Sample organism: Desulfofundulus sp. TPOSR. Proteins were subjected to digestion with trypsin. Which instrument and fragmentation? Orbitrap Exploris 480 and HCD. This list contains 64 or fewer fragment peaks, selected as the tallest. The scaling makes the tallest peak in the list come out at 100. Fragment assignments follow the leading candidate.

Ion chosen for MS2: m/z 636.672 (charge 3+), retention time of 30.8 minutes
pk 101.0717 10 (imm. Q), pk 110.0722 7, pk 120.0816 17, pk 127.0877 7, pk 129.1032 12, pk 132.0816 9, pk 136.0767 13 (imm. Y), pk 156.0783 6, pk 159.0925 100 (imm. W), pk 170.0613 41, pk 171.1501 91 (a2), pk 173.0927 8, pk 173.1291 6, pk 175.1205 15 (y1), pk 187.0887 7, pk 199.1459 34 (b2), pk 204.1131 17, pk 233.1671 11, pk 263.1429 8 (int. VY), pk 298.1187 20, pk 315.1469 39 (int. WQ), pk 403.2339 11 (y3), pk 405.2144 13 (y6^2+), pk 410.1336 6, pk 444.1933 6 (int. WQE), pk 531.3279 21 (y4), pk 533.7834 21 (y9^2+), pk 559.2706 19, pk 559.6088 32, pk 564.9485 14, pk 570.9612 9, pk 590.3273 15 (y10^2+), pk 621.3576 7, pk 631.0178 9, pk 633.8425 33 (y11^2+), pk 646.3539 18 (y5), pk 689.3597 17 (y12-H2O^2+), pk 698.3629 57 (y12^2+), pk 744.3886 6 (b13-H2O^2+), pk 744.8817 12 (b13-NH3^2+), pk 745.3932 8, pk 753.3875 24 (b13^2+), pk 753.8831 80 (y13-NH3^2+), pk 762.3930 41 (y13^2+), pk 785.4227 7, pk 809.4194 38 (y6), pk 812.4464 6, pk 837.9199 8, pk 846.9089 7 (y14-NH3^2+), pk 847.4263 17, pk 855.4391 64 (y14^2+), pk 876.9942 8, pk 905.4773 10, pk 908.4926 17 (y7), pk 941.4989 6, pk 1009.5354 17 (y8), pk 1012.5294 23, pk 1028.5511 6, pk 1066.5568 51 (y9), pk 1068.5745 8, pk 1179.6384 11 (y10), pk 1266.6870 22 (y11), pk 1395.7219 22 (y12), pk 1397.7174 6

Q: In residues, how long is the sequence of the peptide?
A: A total of 16 residues.

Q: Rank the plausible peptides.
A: VVWQESLGTVYDKVER (0.99)

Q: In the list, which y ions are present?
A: y1, y3, y4, y5, y6, y7, y8, y9, y10, y11, y12, y13 and y14.

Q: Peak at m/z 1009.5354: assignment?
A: Peak m/z 1009.5354 -> y8: the last 8 residues (TVYDKVER), charge 1+.